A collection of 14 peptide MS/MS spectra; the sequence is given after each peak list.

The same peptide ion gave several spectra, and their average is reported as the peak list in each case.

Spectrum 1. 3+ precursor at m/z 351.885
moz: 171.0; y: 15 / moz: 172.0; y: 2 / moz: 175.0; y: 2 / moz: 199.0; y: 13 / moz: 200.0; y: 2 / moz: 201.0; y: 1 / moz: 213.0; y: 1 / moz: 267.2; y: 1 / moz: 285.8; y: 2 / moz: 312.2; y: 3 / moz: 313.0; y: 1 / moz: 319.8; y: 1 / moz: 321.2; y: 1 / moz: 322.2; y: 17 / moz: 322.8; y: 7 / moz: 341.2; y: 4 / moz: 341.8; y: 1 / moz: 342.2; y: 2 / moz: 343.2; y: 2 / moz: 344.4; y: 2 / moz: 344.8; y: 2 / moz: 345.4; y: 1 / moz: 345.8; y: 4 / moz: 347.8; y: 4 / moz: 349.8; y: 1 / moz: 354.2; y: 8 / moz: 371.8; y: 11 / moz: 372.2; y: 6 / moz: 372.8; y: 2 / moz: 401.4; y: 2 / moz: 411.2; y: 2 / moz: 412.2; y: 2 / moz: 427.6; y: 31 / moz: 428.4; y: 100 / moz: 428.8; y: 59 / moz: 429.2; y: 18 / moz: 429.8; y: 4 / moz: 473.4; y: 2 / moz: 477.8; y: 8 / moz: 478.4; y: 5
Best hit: VVLVGGKPER
Conf.: near certain
Other candidates: -
Monoisotopic mass: 1052.6342 Da | Explained intensity: 48% | Bonds covered: 4 of 9
Ions assigned:
ion	m/z
y6^2	322.2
y7^2	371.8
y8^2	428.4
y9^2	477.8
b2	199.0
b3	312.2
b4	411.2
a2	171.0

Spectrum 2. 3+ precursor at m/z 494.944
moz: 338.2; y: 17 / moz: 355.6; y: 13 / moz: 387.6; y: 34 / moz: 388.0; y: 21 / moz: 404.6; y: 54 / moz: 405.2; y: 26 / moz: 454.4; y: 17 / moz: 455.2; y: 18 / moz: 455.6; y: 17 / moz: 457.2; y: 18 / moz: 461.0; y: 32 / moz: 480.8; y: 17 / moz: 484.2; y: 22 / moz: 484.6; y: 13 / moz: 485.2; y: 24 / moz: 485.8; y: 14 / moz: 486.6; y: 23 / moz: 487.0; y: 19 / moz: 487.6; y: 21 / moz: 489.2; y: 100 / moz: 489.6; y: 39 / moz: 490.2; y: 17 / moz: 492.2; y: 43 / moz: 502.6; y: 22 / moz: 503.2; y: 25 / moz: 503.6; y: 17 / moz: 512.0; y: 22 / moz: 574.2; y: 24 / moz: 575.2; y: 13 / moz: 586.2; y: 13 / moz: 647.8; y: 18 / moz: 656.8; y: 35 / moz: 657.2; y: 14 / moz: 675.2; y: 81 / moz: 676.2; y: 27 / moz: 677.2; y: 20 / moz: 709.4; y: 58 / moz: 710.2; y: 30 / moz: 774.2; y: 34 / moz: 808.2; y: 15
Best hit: VAGGLPDVVTIQEGK
Conf.: very likely
Other candidates: -
Monoisotopic mass: 1481.8090 Da | Explained intensity: 51% | Bonds covered: 5 of 14
Ions assigned:
ion	m/z
y4	461.0
y5	574.2
y6	675.2
y6^2	338.2
y7	774.2
y7^2	387.6
y13^2	656.8
b8	709.4
b9	808.2
b9^2	404.6
b10^2	455.2
b11^2	512.0
parent-18^3	489.2
y6+i	676.2

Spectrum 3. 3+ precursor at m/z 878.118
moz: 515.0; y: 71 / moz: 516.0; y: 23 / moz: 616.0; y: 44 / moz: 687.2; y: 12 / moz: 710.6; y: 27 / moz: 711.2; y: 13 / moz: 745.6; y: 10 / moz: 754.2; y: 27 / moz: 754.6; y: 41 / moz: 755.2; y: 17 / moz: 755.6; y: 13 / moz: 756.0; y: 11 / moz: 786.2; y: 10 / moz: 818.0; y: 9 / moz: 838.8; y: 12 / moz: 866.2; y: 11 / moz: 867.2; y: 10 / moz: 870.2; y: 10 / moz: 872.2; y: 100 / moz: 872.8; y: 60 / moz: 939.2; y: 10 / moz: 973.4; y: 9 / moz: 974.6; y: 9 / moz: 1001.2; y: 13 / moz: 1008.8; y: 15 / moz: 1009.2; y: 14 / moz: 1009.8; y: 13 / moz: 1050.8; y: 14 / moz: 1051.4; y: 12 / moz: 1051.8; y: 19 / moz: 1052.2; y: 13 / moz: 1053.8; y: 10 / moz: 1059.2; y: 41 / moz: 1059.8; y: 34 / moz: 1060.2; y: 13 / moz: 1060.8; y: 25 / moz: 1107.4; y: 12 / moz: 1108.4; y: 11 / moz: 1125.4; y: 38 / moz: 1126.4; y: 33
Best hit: TQLSVGGLVNGVSPYINM[Oxidation]VATPENR
Conf.: very likely
Other candidates: -
Monoisotopic mass: 2631.3327 Da | Explained intensity: 55% | Bonds covered: 8 of 24
Ions assigned:
ion	m/z
y4	515.0
y5	616.0
y6	687.2
y7	786.2
y12^2	710.6
y13^2	754.6
y17^2	939.2
y20^2	1052.2
b12	1125.4
b19^2	973.4
b20^2	1008.8
b21^2	1059.2
parent-18^3	872.2
y4+i	516.0
b12+i	1126.4

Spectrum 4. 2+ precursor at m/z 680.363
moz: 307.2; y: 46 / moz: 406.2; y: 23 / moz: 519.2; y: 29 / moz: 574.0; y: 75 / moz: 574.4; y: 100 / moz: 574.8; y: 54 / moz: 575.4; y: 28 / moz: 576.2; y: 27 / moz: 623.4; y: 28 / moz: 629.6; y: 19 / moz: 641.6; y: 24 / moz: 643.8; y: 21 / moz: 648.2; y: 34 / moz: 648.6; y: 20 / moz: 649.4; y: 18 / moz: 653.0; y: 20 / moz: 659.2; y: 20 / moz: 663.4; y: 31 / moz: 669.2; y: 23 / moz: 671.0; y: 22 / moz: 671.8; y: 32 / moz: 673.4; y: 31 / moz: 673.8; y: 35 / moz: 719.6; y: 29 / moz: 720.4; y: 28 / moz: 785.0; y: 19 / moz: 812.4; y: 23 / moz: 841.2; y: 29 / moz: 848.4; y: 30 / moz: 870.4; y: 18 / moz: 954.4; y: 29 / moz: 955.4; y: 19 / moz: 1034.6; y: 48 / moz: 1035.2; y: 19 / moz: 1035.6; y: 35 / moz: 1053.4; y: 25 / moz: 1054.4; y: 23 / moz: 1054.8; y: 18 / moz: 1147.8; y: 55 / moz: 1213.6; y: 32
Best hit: VIIGEEAELVC[Carbamidomethyl]K
Conf.: near certain
Other candidates: -
Monoisotopic mass: 1358.7116 Da | Explained intensity: 47% | Bonds covered: 9 of 11
Ions assigned:
ion	m/z
y2	307.2
y3	406.2
y4	519.2
y5	648.2
y6	719.6
y7	848.4
y9	1034.6
y10	1147.8
y10^2	574.4
b8	841.2
b9	954.4
b10	1053.4
b11	1213.6
b6-18	623.4
parent-18^2	671.8
b9+i	955.4

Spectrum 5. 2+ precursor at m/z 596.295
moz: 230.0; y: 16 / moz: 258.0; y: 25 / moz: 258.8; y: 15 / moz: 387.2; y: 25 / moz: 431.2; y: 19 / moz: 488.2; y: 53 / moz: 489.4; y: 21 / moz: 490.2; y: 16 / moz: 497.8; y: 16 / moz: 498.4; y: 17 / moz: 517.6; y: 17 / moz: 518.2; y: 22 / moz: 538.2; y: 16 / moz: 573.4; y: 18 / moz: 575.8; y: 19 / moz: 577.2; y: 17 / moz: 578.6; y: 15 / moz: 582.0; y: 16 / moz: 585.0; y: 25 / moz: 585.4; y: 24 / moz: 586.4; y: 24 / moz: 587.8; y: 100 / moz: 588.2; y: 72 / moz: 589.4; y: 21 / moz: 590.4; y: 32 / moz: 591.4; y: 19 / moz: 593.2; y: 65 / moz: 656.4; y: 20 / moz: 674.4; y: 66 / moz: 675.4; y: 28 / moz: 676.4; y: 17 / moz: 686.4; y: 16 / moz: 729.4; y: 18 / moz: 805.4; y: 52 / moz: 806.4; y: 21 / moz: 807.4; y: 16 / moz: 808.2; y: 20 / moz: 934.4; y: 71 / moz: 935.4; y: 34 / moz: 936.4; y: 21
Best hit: WAEMSVGGGVAK
Conf.: near certain
Other candidates: -
Monoisotopic mass: 1190.5754 Da | Explained intensity: 42% | Bonds covered: 5 of 11
Ions assigned:
ion	m/z
y5	431.2
y6	488.2
y8	674.4
y9	805.4
y10	934.4
b2	258.0
b3	387.2
b4	518.2
y8-18	656.4
a5	577.2
y6+i	489.4
y8+i	675.4
y9+i	806.4
y10+i	935.4

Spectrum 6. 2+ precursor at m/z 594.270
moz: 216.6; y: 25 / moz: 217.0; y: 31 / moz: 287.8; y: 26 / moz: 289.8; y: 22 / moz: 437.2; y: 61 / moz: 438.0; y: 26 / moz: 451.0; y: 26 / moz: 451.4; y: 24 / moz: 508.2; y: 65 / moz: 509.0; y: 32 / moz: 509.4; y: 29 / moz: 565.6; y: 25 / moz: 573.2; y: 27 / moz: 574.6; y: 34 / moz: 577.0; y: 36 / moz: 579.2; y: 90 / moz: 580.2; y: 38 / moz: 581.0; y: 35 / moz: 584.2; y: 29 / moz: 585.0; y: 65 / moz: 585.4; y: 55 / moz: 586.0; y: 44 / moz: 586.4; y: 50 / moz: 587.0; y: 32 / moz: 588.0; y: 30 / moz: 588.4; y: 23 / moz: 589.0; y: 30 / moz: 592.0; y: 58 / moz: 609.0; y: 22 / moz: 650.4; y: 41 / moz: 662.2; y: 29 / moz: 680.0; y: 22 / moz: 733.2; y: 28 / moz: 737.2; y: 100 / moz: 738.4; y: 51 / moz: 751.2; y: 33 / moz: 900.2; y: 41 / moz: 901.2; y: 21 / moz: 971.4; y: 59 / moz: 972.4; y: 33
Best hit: SEAYSAAAFDR
Conf.: near certain
Other candidates: -
Monoisotopic mass: 1186.5255 Da | Explained intensity: 55% | Bonds covered: 7 of 10
Ions assigned:
ion	m/z
y3	437.2
y4	508.2
y5	579.2
y6	650.4
y7	737.2
y8	900.2
y9	971.4
b2	217.0
b3	287.8
b4	451.0
b6	609.0
b7	680.0
b8	751.2
b7-18	662.2
b8-18	733.2
y2 or y5^2	289.8
parent-18^2	585.0
y5+i	580.2
y8+i	901.2
y9+i	972.4

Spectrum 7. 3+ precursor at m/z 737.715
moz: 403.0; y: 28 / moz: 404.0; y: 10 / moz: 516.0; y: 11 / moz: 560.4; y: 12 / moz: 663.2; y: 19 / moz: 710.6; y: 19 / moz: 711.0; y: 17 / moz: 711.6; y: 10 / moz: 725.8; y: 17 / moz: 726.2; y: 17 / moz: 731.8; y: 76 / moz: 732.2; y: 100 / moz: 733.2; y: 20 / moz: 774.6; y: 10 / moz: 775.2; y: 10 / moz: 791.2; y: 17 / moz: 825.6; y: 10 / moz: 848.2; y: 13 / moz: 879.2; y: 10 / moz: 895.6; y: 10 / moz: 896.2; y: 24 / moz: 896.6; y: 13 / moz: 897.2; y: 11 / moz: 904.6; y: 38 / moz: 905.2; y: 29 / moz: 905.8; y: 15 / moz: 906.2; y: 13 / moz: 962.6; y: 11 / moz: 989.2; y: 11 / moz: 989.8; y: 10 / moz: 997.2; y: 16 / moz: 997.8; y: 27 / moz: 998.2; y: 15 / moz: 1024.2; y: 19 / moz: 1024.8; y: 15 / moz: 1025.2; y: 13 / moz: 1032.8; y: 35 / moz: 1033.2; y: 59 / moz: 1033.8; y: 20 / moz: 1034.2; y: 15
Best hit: YCHSATSAVIFGEIICQKLK
Conf.: very likely
Other candidates: -
Monoisotopic mass: 2210.1228 Da | Explained intensity: 29% | Bonds covered: 6 of 19
Ions assigned:
ion	m/z
y6	732.2
y14^2	775.2
y15^2	825.6
y17^2	904.6
b6	663.2
b16^2	848.2
b19^2	1032.8
y6+i	733.2

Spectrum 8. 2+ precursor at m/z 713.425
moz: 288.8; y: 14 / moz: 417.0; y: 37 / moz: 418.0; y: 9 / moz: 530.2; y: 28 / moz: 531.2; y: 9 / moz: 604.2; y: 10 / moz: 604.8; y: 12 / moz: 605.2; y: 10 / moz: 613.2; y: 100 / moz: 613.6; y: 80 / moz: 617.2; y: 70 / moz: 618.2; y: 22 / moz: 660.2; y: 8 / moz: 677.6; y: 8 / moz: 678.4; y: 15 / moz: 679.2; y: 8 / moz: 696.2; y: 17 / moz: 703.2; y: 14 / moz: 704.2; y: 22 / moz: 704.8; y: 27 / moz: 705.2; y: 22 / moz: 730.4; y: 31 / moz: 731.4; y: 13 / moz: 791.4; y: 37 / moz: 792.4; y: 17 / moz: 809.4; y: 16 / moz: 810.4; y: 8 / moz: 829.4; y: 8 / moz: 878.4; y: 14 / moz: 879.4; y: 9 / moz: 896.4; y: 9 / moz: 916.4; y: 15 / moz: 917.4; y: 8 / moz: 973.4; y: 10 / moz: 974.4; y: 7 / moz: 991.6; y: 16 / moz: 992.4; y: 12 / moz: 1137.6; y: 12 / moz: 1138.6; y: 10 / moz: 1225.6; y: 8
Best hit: TVPLVSVLSLQNR
Conf.: near certain
Other candidates: -
Monoisotopic mass: 1424.8351 Da | Explained intensity: 71% | Bonds covered: 8 of 12
Ions assigned:
ion	m/z
y3	417.0
y4	530.2
y5	617.2
y6	730.4
y7	829.4
y8	916.4
y11	1225.6
y11^2	613.2
b7	696.2
b8	809.4
b9	896.4
b11	1137.6
b7-18	678.4
b8-18	791.4
b9-18	878.4
b10-18	991.6
parent-18^2	704.2
y3+i	418.0
y4+i	531.2
y5+i	618.2
y6+i	731.4
b8-18+i	792.4
b8+i	810.4
b9-18+i	879.4
y8+i	917.4
b10-18+i	992.4
b11+i	1138.6

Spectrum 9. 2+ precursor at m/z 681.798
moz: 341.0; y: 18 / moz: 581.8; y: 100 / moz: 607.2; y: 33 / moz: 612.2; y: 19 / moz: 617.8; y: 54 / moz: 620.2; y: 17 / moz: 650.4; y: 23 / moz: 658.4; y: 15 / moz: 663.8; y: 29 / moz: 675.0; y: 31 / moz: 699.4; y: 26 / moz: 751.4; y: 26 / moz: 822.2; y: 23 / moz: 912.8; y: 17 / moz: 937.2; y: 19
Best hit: [Acetyl]-SAPGADASGSSGSNR
Conf.: very likely
Other candidates: -
Monoisotopic mass: 1361.5807 Da | Explained intensity: 55% | Bonds covered: 6 of 14
Ions assigned:
ion	m/z
y6	607.2
y8	751.4
y9	822.2
y10	937.2
y13^2	581.8
b7	612.2
b8	699.4

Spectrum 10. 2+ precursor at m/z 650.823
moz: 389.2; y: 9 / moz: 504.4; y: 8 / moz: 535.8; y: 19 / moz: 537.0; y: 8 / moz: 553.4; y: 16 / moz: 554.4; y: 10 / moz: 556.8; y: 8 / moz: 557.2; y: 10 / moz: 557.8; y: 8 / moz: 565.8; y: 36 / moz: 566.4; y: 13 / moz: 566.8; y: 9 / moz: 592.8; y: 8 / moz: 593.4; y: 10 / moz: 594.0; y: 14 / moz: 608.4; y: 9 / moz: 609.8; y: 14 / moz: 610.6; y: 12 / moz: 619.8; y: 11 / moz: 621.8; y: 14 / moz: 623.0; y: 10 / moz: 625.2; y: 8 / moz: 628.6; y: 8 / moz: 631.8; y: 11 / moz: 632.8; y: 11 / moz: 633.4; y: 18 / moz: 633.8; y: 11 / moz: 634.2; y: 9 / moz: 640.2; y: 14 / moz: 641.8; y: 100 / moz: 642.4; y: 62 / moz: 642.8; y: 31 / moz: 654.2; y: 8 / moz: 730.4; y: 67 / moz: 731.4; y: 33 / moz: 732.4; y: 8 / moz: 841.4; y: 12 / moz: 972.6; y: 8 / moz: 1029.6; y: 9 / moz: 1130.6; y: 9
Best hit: VATGNQPEDIEK
Conf.: near certain
Other candidates: -
Monoisotopic mass: 1299.6307 Da | Explained intensity: 47% | Bonds covered: 7 of 11
Ions assigned:
ion	m/z
y3	389.2
y4	504.4
y5	633.4
y6	730.4
y8	972.6
y9	1029.6
y10	1130.6
y10^2	565.8
y7-17	841.4
b6-18	553.4
parent-18^2	641.8
y6+i	731.4

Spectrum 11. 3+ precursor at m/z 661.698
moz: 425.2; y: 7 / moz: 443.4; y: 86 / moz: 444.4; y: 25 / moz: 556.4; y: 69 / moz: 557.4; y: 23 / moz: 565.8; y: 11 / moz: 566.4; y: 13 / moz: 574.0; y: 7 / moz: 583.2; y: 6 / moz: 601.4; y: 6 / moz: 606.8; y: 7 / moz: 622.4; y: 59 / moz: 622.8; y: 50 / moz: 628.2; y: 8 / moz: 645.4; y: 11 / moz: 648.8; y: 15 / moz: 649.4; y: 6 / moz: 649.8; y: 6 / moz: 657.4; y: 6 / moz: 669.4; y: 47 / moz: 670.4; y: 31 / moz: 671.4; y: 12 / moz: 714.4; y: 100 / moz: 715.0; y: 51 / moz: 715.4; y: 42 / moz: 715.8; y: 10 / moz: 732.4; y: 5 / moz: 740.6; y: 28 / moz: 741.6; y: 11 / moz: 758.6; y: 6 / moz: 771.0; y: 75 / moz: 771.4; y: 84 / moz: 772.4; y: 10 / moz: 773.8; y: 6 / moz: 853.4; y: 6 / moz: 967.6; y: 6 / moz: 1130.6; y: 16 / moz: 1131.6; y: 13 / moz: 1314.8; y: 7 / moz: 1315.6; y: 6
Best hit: SPDEGAITPVYLALLPAGAK
Conf.: very likely
Other candidates: -
Monoisotopic mass: 1982.0724 Da | Explained intensity: 68% | Bonds covered: 8 of 19
Ions assigned:
ion	m/z
y5	443.4
y6	556.4
y7	669.4
y8	740.6
y9	853.4
y12^2	606.8
y13^2	657.4
b8	771.4
b10	967.6
b11	1130.6
b11^2	565.8
b12^2	622.4
b13	1314.8
b15^2	771.0
y5-18	425.2
b14^2 or y14^2	714.4
y5+i	444.4
y8+i	741.6
b8+i	772.4
b11+i	1131.6

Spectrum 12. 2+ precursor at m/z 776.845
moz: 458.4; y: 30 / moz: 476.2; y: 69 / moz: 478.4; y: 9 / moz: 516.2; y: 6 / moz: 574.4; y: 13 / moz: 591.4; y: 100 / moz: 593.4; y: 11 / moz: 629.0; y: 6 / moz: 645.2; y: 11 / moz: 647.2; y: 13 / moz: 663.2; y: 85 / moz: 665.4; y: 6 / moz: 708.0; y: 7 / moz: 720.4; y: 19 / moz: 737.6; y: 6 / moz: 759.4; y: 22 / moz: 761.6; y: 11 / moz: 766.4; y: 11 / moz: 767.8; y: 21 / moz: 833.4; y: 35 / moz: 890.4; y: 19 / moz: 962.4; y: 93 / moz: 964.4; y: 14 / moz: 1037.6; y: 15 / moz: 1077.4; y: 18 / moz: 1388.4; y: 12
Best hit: [Acetyl]-SEEQFLGEDPTMK
Conf.: very likely
Other candidates: -
Monoisotopic mass: 1551.6763 Da | Explained intensity: 79% | Bonds covered: 5 of 12
Ions assigned:
ion	m/z
y4	476.2
y5	591.4
y6	720.4
y8	890.4
y9	1037.6
b4	516.2
b5	663.2
b7	833.4
b8	962.4
b9	1077.4
b5-18	645.2
y10-18^2 or y5-17	574.4
b6-17 or y7-18	759.4
parent-18^2	767.8

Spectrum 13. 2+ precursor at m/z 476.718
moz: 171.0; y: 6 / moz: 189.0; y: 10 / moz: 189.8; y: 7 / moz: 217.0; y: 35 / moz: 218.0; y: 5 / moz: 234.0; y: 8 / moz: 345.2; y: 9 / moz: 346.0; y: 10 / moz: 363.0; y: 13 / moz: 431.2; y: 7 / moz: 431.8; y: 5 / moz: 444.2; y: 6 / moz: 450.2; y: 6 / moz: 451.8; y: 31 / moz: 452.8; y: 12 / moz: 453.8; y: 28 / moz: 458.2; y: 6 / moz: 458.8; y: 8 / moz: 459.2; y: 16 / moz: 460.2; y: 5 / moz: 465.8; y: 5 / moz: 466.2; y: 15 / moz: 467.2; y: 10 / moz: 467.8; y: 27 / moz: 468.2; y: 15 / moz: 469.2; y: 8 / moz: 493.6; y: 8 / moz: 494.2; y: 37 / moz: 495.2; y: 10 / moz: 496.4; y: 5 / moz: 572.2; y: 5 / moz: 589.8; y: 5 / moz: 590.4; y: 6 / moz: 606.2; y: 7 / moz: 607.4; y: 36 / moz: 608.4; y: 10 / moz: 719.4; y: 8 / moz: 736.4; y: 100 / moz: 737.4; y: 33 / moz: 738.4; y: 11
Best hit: SEEIMESK
Conf.: near certain
Other candidates: -
Monoisotopic mass: 951.4219 Da | Explained intensity: 64% | Bonds covered: 5 of 7 | From protein: Acetoacetyl-CoA synthetase (aacs, A3QK15)
Ions assigned:
ion	m/z
y2	234.0
y3	363.0
y4	494.2
y5	607.4
y6	736.4
b2	217.0
b3	346.0
b4	459.2
y3-18	345.2
b5-18	572.2
a2	189.0
a4	431.2
b6 or y6-17	719.4
parent-18^2	467.8
b4+i	460.2
y4+i	495.2
y5+i	608.4
y6+i	737.4

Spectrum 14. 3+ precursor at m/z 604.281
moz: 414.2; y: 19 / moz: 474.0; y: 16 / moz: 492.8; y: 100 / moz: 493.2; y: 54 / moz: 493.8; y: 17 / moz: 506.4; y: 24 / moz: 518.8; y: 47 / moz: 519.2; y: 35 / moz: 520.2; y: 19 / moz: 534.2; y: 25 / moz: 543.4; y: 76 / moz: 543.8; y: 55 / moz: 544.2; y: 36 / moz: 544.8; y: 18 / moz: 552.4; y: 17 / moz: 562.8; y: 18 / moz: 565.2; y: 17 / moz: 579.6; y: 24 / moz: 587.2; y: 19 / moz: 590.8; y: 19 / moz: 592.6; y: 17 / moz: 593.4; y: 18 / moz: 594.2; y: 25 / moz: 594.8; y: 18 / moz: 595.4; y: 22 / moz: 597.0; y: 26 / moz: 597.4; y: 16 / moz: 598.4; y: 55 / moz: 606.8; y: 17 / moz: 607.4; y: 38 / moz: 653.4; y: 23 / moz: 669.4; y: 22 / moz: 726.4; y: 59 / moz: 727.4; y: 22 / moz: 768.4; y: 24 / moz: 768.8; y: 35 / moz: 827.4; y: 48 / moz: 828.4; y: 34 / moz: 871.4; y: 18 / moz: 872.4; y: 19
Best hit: RPADDGGSDITGYMVEK
Conf.: very likely
Other candidates: -
Monoisotopic mass: 1809.8203 Da | Explained intensity: 41% | Bonds covered: 5 of 16
Ions assigned:
ion	m/z
y4	506.4
y6	726.4
y7	827.4
b9	871.4
b10^2	492.8
b11^2	543.4
b13^2	653.4
b15^2	768.8
b12-18^2 or y10-18^2	562.8
y5 or b7	669.4
parent-18^3	598.4
y6+i	727.4

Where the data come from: organism=Danio rerio. The data were collected using CID fragmentation. Fragments were measured at unit resolution, so match them within 0.5 m/z.